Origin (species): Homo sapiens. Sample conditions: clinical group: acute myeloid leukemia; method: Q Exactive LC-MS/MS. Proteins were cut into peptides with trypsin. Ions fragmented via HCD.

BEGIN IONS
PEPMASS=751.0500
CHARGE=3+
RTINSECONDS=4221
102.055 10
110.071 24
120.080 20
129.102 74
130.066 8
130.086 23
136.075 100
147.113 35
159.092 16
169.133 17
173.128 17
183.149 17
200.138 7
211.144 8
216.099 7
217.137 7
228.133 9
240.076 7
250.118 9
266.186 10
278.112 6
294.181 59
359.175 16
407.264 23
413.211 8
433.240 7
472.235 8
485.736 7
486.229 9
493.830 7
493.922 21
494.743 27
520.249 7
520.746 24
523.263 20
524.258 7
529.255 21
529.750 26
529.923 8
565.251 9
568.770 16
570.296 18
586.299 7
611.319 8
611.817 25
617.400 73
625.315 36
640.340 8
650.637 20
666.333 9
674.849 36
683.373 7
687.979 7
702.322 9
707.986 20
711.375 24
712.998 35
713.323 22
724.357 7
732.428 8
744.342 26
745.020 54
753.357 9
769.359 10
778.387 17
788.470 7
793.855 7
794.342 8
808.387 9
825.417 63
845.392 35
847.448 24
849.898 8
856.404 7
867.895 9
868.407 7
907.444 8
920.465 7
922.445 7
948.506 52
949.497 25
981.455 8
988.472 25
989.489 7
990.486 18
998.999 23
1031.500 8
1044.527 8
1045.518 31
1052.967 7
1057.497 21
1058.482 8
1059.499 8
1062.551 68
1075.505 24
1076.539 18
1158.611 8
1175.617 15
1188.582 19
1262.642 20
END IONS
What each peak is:
147.113	y1
294.181	y2
407.264	y3
617.400	y5
732.428	y6
847.448	y7
948.506	y8
1062.551	y9
1175.617	y10
1262.642	y11
129.102	y1-H2O
130.086	y1-NH3
1044.527	y9-H2O
1045.518	y9-NH3
523.263	y9-NH3++
1158.611	y10-NH3
266.186	b2-H2O
808.387	b7-H2O
486.229	b8-H2O++
1058.482	b9-H2O
529.750	b9-H2O++
586.299	b10-H2O++
120.080	imm F
136.075	imm Y
Peptide: (+42.01)-LKNDQANYSLNTDDPLIFK
Match confidence: 0.98
Chemical formula: C100H155N25O34 | Theoretical neutral mass: 2250.1168 Da | Explained intensity: 39% | Backbone bonds with an ion: 10 of 18 | Protein: Adenosine deaminase (ADA, P00813)